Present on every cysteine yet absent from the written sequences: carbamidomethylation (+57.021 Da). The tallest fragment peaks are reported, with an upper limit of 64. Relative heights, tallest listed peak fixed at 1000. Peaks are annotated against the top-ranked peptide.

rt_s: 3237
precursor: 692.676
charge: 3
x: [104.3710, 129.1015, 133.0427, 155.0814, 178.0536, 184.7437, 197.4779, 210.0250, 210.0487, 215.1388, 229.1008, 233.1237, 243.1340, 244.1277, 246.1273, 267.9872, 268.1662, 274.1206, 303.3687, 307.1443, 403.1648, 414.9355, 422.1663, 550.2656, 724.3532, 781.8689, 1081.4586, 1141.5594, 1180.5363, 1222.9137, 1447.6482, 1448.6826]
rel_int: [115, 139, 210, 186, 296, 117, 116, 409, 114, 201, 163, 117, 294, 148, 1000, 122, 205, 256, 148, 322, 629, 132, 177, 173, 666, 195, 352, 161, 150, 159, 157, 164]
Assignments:
ion	m/z
a2+	246.1273
y12++	724.3532
b3+	403.1648
y8+	1081.4586
y2+	307.1443
internal LE	243.1340
b2+	274.1206
a1+	133.0427
internal LPG	268.1662
internal LE-CO	215.1388
internal PG	155.0814
y3+	422.1663
y4+	550.2656
y9+	1180.5363
internal KD	244.1277
y1-H2O+	129.1015
Proposed sequence: CLEILPGLVCEEIKDCK
Est. probability: 99%
Other candidates: none
Mods: only the fixed ones | Chemical formula: C88H150N22O29S3 | Share of listed intensity explained: 66% | Precursor neutral mass: 2075.006 Da

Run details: Protease for the digest: trypsin. Note that the data were acquired on Q Exactive with HCD fragmentation.